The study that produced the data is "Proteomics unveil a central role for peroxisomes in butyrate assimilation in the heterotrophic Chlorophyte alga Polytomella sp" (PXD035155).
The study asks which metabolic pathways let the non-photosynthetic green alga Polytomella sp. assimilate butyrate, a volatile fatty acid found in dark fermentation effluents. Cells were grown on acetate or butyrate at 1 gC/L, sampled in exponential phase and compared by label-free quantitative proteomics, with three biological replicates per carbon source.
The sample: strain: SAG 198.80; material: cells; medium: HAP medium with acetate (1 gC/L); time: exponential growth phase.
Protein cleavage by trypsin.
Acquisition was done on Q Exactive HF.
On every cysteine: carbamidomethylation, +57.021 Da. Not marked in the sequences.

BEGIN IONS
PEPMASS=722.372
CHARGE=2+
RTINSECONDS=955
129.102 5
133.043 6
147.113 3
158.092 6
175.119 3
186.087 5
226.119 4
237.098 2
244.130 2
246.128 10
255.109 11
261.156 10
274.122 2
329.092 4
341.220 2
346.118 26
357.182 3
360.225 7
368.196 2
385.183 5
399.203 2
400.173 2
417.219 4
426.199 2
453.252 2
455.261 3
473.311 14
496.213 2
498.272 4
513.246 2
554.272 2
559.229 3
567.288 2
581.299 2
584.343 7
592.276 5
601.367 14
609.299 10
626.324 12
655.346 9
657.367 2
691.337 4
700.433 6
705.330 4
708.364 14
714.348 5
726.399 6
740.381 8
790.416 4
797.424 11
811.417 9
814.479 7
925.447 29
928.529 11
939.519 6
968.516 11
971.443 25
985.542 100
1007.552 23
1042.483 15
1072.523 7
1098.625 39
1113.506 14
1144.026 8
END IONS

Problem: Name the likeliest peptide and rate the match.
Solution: NACIGNNVQLVNK (99%)

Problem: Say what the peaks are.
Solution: y1 +K 147.113 | y2 +N 261.156 | y3 +V 360.225 | y4 +L 473.311 | y5 +Q 601.367 | y6 +V 700.433 | y7 +N 814.479 | y8 +N 928.529 | y9 +G 985.542 | y10 +I 1098.625 | b2 +NA 186.087 | b3 +C 346.118 | b9 971.443 | y1-18 129.102 | y2-17 244.130 | y5-17 584.343 | y9-17 968.516 | b3-17 329.092 | a2 158.092 | internal CI-28 246.128 | internal CI 274.122 | internal VQL 341.220 | internal GNNV 385.183 | internal NVQL 455.261 | immonium C(cam) 133.043

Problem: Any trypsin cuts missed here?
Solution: Zero missed sites.